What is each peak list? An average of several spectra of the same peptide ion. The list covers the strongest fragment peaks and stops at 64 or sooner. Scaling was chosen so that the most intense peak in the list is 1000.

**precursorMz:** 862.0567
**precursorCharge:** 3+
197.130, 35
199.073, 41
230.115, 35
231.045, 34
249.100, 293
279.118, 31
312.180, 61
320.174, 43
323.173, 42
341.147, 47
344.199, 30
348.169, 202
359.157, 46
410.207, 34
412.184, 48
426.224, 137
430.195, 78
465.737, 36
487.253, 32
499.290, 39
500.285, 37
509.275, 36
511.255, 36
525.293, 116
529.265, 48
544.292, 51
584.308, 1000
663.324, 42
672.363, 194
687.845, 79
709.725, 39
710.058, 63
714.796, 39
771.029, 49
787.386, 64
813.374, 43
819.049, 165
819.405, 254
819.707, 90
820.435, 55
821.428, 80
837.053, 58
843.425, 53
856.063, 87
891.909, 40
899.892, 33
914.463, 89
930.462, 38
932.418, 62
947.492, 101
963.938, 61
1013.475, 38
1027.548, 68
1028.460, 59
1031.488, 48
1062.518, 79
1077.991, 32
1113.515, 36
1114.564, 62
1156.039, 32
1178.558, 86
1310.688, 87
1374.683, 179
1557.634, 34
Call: AASEAVKDAALSC[Glutathione]DQFFVNHR 99%
Modifications: glutathionylation on C13 | Intensity explained: 30% | Order not fixed by the main ion series: A1-S3, K7-A9, S12-C13, Q15-F16, H20-R21
Peak assignments: b3 at 230.12; y2 at 312.18; b7-H2O²⁺ at 320.17; b4-H2O at 341.15; b4 at 359.16; b5-H2O at 412.18; y3 at 426.22; b5 at 430.20; y7-NH3²⁺ at 465.74; b6-H2O at 511.26; y4 at 525.29; b6 at 529.27; y5 at 672.36; b9 at 843.43; p-H2O³⁺ at 856.06; b10 at 914.46; y7-NH3 at 930.46; y7 at 947.49; b11 at 1027.55; y15²⁺ at 1028.46; y8 at 1062.52; y16²⁺ at 1077.99; y17²⁺ at 1113.52; y10 at 1557.63

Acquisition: This sample is of Escherichia coli origin. The technique used to fragment the peptides was HCD.